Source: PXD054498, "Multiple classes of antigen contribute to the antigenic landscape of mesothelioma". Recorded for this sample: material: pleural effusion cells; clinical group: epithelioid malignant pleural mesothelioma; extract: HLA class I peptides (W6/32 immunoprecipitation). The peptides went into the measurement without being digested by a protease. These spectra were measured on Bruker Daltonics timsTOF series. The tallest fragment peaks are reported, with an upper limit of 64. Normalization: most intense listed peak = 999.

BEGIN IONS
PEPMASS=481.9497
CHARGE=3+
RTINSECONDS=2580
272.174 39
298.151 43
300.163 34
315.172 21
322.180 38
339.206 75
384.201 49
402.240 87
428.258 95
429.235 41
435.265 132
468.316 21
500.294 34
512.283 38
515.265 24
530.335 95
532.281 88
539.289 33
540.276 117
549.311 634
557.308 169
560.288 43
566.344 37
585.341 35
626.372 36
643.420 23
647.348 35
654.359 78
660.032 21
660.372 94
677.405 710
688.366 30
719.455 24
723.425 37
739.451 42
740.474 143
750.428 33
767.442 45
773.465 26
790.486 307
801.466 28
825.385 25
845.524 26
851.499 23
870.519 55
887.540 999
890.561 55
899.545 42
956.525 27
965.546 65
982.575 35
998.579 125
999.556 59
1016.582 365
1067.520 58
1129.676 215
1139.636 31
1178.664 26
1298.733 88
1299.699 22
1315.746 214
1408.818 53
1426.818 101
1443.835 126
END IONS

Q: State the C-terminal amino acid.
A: Phenylalanine [F].

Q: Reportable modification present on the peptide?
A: The answer is no.

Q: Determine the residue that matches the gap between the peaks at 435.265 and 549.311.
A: They sit 114.046 apart, and that matches asparagine (N) (residue mass 114.043).

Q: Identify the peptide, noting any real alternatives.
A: KWLEPLKNLRF
Posterior probability: 99%

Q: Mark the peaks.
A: y7 at 887.540, y5 at 677.405, y4 at 549.311, y8 at 1016.582, y6 at 790.486, y9 at 1129.676, y10 at 1315.746, b4 at 557.308, y3 at 435.265, p at 1443.835, y8-H2O at 998.579, b4-NH3 at 540.276, b3 at 428.258, y5-NH3 at 660.372, y4-NH3 at 532.281, y10-NH3 at 1298.733, b5 at 654.359, y5 2+ at 339.206, y8-NH3 at 999.556, y7-NH3 at 870.519, b6 at 767.442, b2-NH3 at 298.151, a6 at 739.451, y2 at 322.180, b4-H2O at 539.289, y6-NH3 at 773.465

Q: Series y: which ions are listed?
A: y2, y3, y4, y5, y6, y7, y8, y9 and y10.